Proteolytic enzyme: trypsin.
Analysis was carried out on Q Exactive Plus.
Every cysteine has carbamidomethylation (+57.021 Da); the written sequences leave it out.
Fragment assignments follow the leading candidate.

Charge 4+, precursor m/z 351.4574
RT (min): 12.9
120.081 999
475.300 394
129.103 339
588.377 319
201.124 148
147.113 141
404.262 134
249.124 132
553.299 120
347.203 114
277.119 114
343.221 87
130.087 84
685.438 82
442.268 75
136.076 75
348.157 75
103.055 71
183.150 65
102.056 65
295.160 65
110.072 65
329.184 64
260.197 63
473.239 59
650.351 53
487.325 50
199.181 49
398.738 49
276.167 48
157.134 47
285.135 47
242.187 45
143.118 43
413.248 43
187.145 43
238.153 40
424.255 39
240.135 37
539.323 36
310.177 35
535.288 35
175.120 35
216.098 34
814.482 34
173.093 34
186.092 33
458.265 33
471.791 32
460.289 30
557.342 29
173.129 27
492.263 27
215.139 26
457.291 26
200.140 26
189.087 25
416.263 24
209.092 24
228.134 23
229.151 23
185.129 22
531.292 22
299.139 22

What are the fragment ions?
102.056 immonium E
120.081 immonium F
129.103 y1-H2O
130.087 y1-NH3
147.113 y1
157.134 internal-AL-CO
173.093 internal-AT
185.129 internal-AL
229.151 y6³⁺
238.153 y4²⁺
242.187 internal-LK
249.124 a2
277.119 b2
343.221 y6²⁺
347.203 precursor-NH3⁴⁺
348.157 b3
398.738 y7-H2O²⁺
404.262 y3
442.268 internal-EALK
457.291 y4-H2O
471.791 y8²⁺
475.300 y4
685.438 y6
814.482 y7

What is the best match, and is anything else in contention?
* FEALKEPLATRK (prob. 99%)